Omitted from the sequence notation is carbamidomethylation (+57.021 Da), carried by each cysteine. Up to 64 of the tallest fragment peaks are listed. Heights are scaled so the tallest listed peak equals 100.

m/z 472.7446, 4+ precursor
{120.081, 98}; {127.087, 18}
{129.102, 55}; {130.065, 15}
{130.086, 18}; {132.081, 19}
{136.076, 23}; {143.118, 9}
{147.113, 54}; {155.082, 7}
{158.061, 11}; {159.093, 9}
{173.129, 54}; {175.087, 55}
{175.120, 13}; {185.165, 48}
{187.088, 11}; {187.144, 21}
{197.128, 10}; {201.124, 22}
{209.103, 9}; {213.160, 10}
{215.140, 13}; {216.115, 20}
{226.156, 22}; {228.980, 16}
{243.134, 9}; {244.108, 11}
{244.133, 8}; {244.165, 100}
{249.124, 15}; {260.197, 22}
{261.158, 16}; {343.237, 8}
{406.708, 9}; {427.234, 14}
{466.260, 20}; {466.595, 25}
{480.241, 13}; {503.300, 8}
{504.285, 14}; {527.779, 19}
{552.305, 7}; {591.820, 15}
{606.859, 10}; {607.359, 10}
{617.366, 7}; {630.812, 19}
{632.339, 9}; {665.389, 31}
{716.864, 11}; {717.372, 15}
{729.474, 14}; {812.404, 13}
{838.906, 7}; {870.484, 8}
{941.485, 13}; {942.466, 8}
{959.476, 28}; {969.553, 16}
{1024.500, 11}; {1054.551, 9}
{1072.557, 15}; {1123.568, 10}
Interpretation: VIGWTAHVDEYLKDNK (99%)
Molecular formula: C86H130N22O26
Theoretical neutral mass: 1886.9527 Da
Share of listed intensity explained: 26%
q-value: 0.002
Measured neutral mass: 1886.949 Da
Residues whose order the peaks leave open: V1-I2, G3-W4, T5-A6, D9-Y11, K13-D14
Identified fragments:
* 129.10 = y1-H2O
* 130.09 = y1-NH3
* 136.08 = immonium Y
* 147.11 = y1
* 159.09 = immonium W
* 185.17 = a2
* 213.16 = b2
* 244.13 = y2-NH3
* 261.16 = y2
* 504.29 = y4
* 617.37 = y5
* 630.81 = y10++
* 716.86 = y12++
* 717.37 = y12++ M+1
* 1024.50 = y8
* 1123.57 = y9

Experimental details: Recorded for this sample: organism: Metallosphaera javensis and Candidatus Micrarchaeota ARM-1; material: whole cells; treatment: co-culture with symbiont ARM-1. Protease for the digest: trypsin. Run on Orbitrap Exploris 480, fragmented with HCD.